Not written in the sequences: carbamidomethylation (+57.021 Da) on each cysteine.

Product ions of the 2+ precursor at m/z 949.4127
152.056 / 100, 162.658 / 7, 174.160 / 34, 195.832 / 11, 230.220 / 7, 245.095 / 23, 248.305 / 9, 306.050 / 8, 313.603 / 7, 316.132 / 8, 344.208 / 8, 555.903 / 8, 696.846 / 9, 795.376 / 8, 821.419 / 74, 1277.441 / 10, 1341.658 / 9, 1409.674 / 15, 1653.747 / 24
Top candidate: DEPM[Oxidation]ASDSEVPFGELMK
Certainty: 0.60
Fragment ions:
ion	m/z
y7	821.419
y15	1653.747
y13	1409.674
int(PM[Oxidation]A)	316.132

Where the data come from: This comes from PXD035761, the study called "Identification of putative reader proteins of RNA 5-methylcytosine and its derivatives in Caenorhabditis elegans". Sample from Caenorhabditis elegans. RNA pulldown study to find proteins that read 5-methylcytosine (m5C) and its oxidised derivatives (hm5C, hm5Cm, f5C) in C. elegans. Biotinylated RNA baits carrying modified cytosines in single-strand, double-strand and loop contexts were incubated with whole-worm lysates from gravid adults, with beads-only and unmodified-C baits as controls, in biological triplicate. The sample: material: whole worm lysate, RNA bait pulldown; time: gravid adult; medium: NGM plates with E. coli HB101. The proteins had been digested by trypsin. Instrument for these spectra: Q Exactive. These are deconvoluted peaks, so an ion of higher charge, the precursor included, can appear at its 1+ m/z.